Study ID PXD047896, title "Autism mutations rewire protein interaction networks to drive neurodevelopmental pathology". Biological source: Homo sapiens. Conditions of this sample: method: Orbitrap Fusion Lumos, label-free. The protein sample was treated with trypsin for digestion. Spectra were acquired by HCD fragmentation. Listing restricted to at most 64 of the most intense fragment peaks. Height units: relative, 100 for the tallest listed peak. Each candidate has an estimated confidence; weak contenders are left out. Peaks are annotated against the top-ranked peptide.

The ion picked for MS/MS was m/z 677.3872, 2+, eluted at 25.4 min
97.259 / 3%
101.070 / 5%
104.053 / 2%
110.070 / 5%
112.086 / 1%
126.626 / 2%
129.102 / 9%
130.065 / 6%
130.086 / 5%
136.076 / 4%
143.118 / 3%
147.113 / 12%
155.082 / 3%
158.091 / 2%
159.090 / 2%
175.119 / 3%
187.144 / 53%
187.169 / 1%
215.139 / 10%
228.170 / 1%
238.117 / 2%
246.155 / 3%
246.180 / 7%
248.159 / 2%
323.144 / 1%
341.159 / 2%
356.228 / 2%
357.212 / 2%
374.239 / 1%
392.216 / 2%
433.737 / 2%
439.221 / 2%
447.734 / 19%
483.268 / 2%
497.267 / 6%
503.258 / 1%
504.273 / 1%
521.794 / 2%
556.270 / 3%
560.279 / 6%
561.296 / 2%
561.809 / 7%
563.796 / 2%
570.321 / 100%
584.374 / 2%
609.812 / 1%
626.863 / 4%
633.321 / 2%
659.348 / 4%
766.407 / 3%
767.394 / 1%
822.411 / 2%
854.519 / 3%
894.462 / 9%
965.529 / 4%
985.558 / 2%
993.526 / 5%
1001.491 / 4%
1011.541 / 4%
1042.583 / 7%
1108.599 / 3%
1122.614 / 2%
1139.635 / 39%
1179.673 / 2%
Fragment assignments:
  101.070 Q immonium
  104.053 M immonium
  112.086 R-NH3 immonium
  129.102 y1-H2O
  130.086 y1-NH3
  147.113 y1
  155.082 int PG
  187.144 a2
  215.139 b2
  228.170 y2-H2O
  246.180 y2
  356.228 y3-H2O
  357.212 y3-NH3
  374.239 y3
  521.794 y9^2
  556.270 int PGMNR
  561.809 y10-NH3^2
  570.321 y10^2
  584.374 y5
  626.863 y11^2
  854.519 y7
  985.558 y8
  1042.583 y9
  1108.599 b10
  1122.614 y10-NH3
  1139.635 y10
Sequences that fit:
1) TLPGMNRPIQVK 0.99
Modified residues: none
Formula: C59H104N18O16S
Theoretical neutral mass: 1352.7598 Da
Cleavages seen: 9 of 11
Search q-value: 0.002
Observed mass: 1352.760 Da
Order not fixed by the main ion series: N6-R7, P8-I9